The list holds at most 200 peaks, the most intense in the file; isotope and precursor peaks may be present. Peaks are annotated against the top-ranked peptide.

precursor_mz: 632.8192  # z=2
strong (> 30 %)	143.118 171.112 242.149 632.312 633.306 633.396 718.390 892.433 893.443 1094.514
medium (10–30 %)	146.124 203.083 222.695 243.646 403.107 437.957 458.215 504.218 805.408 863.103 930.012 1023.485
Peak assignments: 143.118 is a2 | 171.112 is b2 | 203.083 is int. AM | 242.149 is b3 | 718.390 is y6 | 805.408 is y7 | 892.433 is y8 | 893.443 is y8 13C | 1023.485 is y9 | 1094.514 is y10
Candidates:
  AVAMSSGQTKER, fairly high, 90%
Modifications: none
Molecular formula: C50H89N17O19S
Monoisotopic mass: 1263.6241 Da
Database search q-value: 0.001
Peptide ends: one end was not made by the enzyme
Residues the ladder does not order: A1-V2, G7-R12

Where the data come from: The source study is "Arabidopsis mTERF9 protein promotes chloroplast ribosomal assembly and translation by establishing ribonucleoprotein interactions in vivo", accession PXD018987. The sample under study is from Arabidopsis thaliana. enzyme=trypsin. Instrument of acquisition: Q Exactive.